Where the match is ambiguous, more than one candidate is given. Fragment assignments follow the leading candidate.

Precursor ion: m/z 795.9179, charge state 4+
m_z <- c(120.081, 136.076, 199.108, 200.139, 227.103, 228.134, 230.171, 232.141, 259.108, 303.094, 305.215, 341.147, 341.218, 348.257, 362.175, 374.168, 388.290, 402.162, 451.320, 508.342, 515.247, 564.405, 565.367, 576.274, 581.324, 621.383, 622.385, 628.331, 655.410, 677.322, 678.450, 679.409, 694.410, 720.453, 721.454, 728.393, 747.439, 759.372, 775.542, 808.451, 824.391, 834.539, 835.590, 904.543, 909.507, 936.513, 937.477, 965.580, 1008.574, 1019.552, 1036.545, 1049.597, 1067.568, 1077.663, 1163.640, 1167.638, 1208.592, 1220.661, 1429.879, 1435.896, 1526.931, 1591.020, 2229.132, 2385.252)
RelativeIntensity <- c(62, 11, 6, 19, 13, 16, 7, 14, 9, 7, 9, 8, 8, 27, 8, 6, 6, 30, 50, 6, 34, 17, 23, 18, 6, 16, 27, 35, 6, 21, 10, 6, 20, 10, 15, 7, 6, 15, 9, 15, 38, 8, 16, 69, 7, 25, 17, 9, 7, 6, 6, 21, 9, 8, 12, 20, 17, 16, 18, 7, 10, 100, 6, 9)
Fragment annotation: 120.081: immonium F, 232.141: y2, 305.215: whole tag, 565.367: b2, 576.274: y6, 677.322: y7, 694.410: b3, 808.451: b4, 824.391: y8, 936.513: b5, 937.477: y9, 1036.545: y10, 1049.597: b6, 1163.640: b7, 1208.592: y12, 1220.661: b8
ID: [TMTpro]-LFENQLNGPESIVNIGDVLFTGTADGR [99%]
Elemental formula: C134[13C]7H223N35[15N]2O46
Matched intensity: 30%
Bonds covered: 14 of 26
Neutral mass: 3179.642 Da
Residues the ladder does not order: L1-F2, P9-I15, G16-D17, G22-D25, G26-R27

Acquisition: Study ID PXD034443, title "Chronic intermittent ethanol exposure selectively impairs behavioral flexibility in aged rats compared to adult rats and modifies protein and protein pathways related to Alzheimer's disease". Species of origin: Rattus norvegicus. The sample: material: hippocampus; time: young adult (8 weeks old at start); tmt mix: ethanol gavage and water gavage rats; fraction: 7. Cleavage enzyme: trypsin. MS/MS acquired on Q Exactive HF.